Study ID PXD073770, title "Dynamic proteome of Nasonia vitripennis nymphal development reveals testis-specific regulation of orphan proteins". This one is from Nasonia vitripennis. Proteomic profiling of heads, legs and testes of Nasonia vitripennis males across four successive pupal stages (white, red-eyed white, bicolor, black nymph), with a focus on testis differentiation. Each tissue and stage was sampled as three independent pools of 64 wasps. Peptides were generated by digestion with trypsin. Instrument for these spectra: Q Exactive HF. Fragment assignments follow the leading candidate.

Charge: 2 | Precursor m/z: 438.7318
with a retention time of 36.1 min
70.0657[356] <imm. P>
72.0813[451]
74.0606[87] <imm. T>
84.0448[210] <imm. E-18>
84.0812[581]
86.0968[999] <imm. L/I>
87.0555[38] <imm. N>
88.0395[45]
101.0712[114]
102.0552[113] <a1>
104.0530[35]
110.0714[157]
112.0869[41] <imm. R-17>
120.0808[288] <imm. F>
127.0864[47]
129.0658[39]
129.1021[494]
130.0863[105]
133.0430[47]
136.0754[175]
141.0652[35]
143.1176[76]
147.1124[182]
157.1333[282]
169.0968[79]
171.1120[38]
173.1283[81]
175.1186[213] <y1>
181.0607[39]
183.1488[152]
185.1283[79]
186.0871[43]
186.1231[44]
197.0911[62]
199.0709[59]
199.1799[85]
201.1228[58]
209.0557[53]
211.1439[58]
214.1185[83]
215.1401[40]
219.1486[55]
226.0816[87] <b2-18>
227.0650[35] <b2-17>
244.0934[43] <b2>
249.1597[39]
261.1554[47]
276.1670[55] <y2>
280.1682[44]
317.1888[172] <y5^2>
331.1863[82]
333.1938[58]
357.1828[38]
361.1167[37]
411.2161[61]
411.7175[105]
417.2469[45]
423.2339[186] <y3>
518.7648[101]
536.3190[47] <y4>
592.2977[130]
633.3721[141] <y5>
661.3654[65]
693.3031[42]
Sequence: ENPIFTR
P(correct): 0.98
Mods: none
Elemental formula: C39H61N11O12
Calculated mass: 875.4501 Da
Precursor mass error: -1.2 ppm
Intensity explained: 39%
Backbone bonds with an ion: 5 of 6
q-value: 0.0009
Measured neutral mass: 875.449 Da